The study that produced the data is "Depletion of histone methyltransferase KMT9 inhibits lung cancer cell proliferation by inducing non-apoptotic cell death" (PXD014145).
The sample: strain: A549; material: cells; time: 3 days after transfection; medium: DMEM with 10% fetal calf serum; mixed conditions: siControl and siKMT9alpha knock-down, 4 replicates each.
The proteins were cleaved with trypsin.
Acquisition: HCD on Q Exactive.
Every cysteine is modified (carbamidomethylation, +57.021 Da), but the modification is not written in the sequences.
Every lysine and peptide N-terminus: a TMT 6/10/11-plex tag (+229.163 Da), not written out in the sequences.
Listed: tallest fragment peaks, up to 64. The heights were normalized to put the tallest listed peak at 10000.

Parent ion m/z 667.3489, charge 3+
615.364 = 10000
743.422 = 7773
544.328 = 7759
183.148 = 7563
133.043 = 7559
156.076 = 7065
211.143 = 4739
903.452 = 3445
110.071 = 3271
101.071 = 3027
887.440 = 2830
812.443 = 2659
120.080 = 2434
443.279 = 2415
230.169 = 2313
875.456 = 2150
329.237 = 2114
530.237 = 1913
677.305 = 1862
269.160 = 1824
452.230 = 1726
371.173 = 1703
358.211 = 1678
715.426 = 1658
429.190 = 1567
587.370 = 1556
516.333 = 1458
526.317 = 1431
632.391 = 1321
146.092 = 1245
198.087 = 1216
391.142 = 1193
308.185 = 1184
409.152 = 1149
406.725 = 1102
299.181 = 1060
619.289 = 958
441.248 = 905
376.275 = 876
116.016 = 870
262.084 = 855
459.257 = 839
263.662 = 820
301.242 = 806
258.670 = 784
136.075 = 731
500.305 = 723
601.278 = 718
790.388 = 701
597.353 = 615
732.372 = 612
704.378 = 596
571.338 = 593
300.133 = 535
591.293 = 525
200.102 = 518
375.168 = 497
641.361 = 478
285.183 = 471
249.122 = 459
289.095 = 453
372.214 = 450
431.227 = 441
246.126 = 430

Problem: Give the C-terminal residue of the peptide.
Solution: Histidine (H)

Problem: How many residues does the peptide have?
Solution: It contains 15 residues.

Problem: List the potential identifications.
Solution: {"VNTAQCPLPLFTCLH": "almost certain"}

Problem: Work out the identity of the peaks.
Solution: 615.364: b4; 743.422: b5; 544.328: b3; 183.148: int PL-CO; 133.043: immonium C(cam); 156.076: y1; 211.143: int PL; 903.452: b6; 110.071: immonium H; 101.071: immonium Q; 887.440: y7; 120.080: immonium F; 443.279: b2; 230.169: whole tag; 875.456: a6; 329.237: b1; 530.237: y4; 677.305: y5; 269.160: y2; 371.173: int CPL; 358.211: int PLF; 715.426: a5; 429.190: y3; 587.370: a4; 516.333: a3; 526.317: b3-H2O; 391.142: int FTC-H2O; 409.152: int FTC; 619.289: int PLFTC; 262.084: int TC; 459.257: int PLFT; 301.242: a1; 790.388: y6; 597.353: b4-H2O; 732.372: int PLFTCL; 200.102: int AQ; 375.168: int TCL; 249.122: int FT; 289.095: int QC

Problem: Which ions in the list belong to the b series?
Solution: b1, b2, b3, b4, b5 and b6.

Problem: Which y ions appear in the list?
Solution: y1, y2, y3, y4, y5, y6 and y7.

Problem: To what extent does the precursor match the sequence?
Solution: m/z (calc) = 667.3480; error = +1.3 ppm.

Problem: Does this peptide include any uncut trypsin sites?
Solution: No, none.